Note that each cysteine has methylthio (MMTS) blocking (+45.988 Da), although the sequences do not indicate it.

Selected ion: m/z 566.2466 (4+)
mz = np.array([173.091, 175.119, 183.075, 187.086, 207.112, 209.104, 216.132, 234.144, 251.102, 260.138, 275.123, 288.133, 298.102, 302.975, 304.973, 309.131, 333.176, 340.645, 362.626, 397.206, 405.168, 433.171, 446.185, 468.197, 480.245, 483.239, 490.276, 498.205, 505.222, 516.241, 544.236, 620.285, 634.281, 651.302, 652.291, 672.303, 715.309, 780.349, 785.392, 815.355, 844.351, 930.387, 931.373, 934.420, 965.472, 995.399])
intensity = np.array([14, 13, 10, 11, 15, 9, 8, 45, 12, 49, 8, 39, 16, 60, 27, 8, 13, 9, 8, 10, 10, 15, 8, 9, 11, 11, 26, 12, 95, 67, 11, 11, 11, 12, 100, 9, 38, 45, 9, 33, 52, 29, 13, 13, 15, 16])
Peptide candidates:
- GGGHHSFEDAHTPM[+15.9949]LQM[+15.9949]YSK [fairly confident, 90%]
Modified residues: oxidation on M14 and oxidation on M17
Calculated monoisotopic mass: 2260.9630 Da
Precursor mass error: -2.5 ppm
Explained intensity: 17%
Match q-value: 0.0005
Protein match: Fatty acid synthase subunit beta (FAS1, P07149)
Position in protein: 737-756
Protein's organism: Saccharomyces cerevisiae
Observed mass: 2260.957 Da
Order taken from the database: G1-H4, S6-F7, D9-A10, H11-M14, S19-K20
Fragment annotation: y2 at 234.144, y3 at 397.206, y4 at 544.236, y5 at 672.303, y6 at 785.392, b4 at 309.131, b5 at 446.185, b7^2 at 340.645, b8^2 at 405.168, b10 at 995.399, b10^2 at 498.205, y2-H2O at 216.132, y4-CH4SO at 480.245, y8-CH4SO at 965.472

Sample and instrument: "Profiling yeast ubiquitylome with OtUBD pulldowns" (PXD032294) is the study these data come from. The sample derives from Saccharomyces cerevisiae. The sample: material: whole cell lysate, affinity pulldown eluate; medium: YPD; time: mid-exponential phase. enzyme=trypsin. Acquisition was done on Q Exactive.